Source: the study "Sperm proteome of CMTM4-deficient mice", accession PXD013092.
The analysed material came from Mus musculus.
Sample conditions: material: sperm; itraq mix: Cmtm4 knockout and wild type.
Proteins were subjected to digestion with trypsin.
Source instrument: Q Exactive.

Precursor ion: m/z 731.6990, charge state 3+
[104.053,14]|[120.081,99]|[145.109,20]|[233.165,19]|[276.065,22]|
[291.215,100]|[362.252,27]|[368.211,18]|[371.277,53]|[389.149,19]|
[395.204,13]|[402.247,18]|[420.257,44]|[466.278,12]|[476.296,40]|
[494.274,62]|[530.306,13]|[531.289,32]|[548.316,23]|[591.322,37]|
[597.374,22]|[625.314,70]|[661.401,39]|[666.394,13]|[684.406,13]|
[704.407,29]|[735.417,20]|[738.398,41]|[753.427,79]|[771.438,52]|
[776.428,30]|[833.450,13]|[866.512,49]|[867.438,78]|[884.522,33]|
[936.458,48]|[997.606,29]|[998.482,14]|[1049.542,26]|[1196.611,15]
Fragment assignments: 104.053 -> M immonium | 120.081 -> F immonium | 145.109 -> intact tag | 291.215 -> y_1 | 362.252 -> y_2 | 395.204 -> b_2 | 466.278 -> a_3 | 476.296 -> y_3 | 494.274 -> b_3 | 591.322 -> y_4 | 625.314 -> b_4 | 704.407 -> y_5 | 738.398 -> b_5 | 833.450 -> y_6 | 867.438 -> b_6 | 998.482 -> b_7
Proposed sequence: (itraq4)-YSVMLEMFNTELDNAK(itraq4)
Match confidence: 99%
Modified residues: an iTRAQ 4-plex tag on the N-terminus and an iTRAQ 4-plex tag on K16
Monoisotopic mass: 2192.0737 Da
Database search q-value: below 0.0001
From protein: Dynein axonemal heavy chain 17 (Dnah17, Q69Z23)
Residues the ladder does not order: Y1-S2, F8-T10